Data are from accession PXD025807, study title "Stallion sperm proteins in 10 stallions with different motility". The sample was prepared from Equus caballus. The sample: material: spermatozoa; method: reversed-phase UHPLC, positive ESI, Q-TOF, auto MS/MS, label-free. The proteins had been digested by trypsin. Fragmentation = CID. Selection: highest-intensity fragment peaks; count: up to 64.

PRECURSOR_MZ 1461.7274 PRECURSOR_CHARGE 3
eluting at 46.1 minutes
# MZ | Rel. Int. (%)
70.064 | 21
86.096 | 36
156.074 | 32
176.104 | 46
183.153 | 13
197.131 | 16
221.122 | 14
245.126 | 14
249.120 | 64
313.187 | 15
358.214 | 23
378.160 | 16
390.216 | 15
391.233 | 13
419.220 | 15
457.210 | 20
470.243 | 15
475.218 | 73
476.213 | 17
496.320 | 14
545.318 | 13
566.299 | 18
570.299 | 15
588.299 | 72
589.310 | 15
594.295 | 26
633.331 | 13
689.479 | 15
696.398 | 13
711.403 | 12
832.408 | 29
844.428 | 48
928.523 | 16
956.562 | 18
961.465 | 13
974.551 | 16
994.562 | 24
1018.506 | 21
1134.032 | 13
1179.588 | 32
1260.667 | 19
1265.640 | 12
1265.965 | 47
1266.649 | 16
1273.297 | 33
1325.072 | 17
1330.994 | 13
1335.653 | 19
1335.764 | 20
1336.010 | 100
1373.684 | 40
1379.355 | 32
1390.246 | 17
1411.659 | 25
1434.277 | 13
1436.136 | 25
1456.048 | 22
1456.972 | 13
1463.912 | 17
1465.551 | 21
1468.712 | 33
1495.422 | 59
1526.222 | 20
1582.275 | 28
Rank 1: TFEPLPFLQFINLGC(+57.02)N(+0.98)LLTELSFGTFQAWHGMQFLHK 0.20; TFEPLPFLQFIN(+0.98)LGC(+57.02)NLLTELSFGTFQAWHGMQFLHK 0.10
These differ only in where the modification sits.
Neutral mass: 4382.160 Da
Peak annotations, assuming the first: 844.428 y14++; 961.465 y16++ +SF; 1468.712 y25++; 1582.275 y27++ +IN; 1336.010 y34+++; 249.120 b2+ +TF; 378.160 b3+ +E; 475.218 b4+ +P; 588.299 b5+ +L; 832.408 b7+ +PF; 457.210 b4-H2O+; 570.299 b5-H2O+; 1456.048 prec-NH3+++; 358.214 internal-LPF; 70.064 imm. P; 86.096 imm. L/I